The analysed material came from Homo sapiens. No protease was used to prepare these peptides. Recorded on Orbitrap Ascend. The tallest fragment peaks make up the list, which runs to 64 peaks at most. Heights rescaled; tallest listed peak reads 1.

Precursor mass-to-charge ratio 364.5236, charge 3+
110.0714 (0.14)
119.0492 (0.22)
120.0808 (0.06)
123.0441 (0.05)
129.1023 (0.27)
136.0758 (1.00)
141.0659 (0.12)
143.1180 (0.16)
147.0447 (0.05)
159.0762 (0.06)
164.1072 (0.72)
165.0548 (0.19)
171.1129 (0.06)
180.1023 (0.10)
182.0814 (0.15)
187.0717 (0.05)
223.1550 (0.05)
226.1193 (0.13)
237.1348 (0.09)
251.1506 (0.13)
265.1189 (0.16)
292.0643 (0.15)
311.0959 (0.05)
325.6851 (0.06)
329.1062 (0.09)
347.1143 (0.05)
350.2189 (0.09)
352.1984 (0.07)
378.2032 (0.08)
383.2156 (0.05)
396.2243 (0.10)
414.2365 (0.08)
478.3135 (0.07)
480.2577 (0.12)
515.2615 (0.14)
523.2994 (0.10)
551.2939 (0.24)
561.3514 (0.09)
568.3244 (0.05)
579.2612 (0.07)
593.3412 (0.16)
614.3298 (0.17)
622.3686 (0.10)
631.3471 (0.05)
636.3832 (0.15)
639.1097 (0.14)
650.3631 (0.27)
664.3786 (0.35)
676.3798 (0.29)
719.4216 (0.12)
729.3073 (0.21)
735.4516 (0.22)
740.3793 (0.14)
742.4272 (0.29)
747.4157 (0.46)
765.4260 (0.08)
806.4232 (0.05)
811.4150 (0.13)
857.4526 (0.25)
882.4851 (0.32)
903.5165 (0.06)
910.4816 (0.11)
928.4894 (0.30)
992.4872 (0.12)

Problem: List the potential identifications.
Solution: VADKVHLM(ox)Y (99%)

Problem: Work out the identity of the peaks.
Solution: Y immonium at 136.0758 | a8 at 882.4851 | y8-64 at 928.4894 | y6-64 at 742.4272 | b6 at 650.3631 | y7-64 at 857.4526 | y5-64 at 614.3298 | y2-64 at 265.1189 | a2 at 143.1180 | y1 at 182.0814 | H immonium at 110.0714 | y4-64 at 515.2615 | int DKVH at 480.2577 | y8 at 992.4872 | b8 at 910.4816 | b4-18 at 396.2243 | a6 at 622.3686 | int VHL at 350.2189 | b4 at 414.2365 | y3-64 at 378.2032 | y4 at 579.2612 | int KVHL at 478.3135 | b6^2 at 325.6851 | b2 at 171.1129 | y6 at 806.4232

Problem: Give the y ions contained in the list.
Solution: y1, y4, y6 and y8.

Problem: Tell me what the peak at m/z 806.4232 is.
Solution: For m/z 806.4232, the assignment is y6: the last 6 residues (KVHLMY), charge 1+.